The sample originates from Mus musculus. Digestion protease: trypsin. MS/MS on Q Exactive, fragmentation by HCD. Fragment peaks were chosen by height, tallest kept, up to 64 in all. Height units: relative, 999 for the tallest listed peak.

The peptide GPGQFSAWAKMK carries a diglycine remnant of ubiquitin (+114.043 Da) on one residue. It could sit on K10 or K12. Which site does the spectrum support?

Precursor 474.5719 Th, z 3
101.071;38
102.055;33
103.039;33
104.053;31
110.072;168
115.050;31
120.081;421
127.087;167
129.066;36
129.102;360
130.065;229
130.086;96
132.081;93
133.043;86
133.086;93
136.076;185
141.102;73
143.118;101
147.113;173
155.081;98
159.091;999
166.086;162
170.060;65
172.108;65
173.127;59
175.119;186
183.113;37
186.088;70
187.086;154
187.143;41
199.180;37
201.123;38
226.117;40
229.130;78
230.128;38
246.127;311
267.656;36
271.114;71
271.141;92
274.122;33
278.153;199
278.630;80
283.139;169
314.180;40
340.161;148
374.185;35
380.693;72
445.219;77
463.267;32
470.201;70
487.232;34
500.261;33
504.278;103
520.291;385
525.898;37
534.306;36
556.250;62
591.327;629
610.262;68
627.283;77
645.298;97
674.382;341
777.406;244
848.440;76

With the modification on K10 there is a fit to y_1 at 147.113 and y_2 at 278.153; with it on K12 there is not. The answer is K10, corresponding to GPGQFSAWAK[GG]MK.

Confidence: confident
Peaks accounted for: 101.07 = imm. Q, 104.05 = imm. M, 120.08 = imm. F, 127.09 = a_2, 129.10 = y_1-H2O, 130.09 = y_1-NH3, 147.11 = y_1, 155.08 = b_2, 159.09 = imm. W, 186.09 = int GQ, 278.15 = y_2, 283.14 = int PGQ, 314.18 = int AK[GG], 340.16 = b_4, 374.19 = int K[GG]M, 380.69 = y_5-NH3++, 445.22 = int AK[GG]M, 470.20 = b_5-NH3, 487.23 = b_5, 500.26 = int WAK[GG], 520.29 = y_3, 556.25 = b_6-H2O, 591.33 = y_4, 627.28 = b_7-H2O, 645.30 = b_7, 777.41 = y_5, 848.44 = y_6